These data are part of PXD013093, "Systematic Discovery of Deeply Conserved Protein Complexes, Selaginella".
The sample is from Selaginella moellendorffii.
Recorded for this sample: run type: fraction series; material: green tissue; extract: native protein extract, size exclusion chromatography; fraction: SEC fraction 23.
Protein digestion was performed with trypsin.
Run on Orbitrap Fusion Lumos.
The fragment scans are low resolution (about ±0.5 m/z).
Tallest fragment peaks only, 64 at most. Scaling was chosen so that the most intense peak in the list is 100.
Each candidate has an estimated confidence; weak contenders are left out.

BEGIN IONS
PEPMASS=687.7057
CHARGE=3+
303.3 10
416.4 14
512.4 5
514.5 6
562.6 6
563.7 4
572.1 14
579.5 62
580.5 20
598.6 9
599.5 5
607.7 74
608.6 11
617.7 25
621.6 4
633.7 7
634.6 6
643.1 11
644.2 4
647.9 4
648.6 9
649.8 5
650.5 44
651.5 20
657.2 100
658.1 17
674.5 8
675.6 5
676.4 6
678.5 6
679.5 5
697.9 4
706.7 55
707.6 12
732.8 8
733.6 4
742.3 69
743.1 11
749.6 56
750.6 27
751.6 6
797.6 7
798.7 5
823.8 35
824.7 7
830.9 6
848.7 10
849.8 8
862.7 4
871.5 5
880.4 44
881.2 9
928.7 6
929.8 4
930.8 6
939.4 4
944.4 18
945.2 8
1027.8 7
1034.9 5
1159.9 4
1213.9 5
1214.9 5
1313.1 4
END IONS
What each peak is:
303.3,y2
416.4,y3
579.5,y4
650.5,y5
749.6,y6
848.7,y7
928.7,b9
1027.8,b10
514.5,b10²⁺
572.1,b11²⁺
607.7,b12²⁺
657.2,b13²⁺
706.7,b14²⁺
742.3,b15²⁺
823.8,b16²⁺
880.4,b17²⁺
944.4,b18²⁺
598.6,b12-H2O²⁺
580.5,y4 isotope
651.5,y5 isotope
750.6,y6 isotope
929.8,b9 isotope
Ranking: {"AITVNKDDAVDAVVAYLQR": "near certain"}
Modified residues: none
Elemental formula: C90H149N25O30
Theoretical neutral mass: 2060.0902 Da
Precursor mass error: +2.4 ppm
Intensity explained: 71%
Neutral mass: 2060.095 Da
Order taken from the database: A1-A9